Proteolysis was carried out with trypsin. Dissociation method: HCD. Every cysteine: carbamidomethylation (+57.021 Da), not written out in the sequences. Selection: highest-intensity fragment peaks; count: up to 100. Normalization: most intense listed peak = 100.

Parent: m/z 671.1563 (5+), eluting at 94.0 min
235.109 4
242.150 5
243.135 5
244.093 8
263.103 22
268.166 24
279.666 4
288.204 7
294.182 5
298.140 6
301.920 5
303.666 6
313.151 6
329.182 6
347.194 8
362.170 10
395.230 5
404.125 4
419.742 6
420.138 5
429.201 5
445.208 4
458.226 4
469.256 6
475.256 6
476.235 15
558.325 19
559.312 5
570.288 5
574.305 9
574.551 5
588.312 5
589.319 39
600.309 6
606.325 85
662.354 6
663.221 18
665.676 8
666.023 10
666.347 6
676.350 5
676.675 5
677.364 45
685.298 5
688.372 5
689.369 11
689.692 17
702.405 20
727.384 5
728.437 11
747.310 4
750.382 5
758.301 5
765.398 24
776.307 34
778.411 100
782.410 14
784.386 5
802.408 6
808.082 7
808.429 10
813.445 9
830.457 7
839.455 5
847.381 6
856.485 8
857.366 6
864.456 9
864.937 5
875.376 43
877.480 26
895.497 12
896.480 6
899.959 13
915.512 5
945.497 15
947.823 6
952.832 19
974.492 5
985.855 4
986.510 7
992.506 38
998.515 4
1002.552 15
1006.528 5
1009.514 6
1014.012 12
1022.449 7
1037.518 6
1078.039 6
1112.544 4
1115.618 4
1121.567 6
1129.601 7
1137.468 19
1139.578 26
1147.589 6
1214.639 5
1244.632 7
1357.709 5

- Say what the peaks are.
  347.194  y3 +EAK
476.235  y4 +E
589.319  y5 +L
702.405  y6 +L
830.457  y7 +Q
945.497  y8 +D
1129.601  y10 +AL
1244.632  y11 +D
1357.709  y12 +L
1037.518  y19(2+)
1214.639  y23(2+)
952.832  y27(3+)
985.855  y28(3+) +V
1009.514  y29(3+) +A
574.305  b18(3+)
665.676  b20(3+) +HH
1147.589  b23(2+) +LDA
765.398  b23(3+)
329.182  y3-H2O
458.226  y4-H2O
813.445  y7-NH3
864.456  y15-NH3(2+)
899.959  y16-NH3(2+)
242.150  GLA internal
268.166  PAV internal
298.140  EPA internal
429.201  PGHH internal

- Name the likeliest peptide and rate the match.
  VEPAVPGHHGLALGNSALHHLDALDQLLEEAK
Conf.: 0.99
Likely co-fragmented peptide: GADCCVLVFDVTAPNTFK (3+, m/z 671.98): b3 244.093, y2 294.182, y3 395.230, b4 404.125, y5 606.325, b6 663.221, y6 677.364, b7 776.307, y7 778.411, b8 875.376, y8 877.480, y9 992.506, b10 1137.468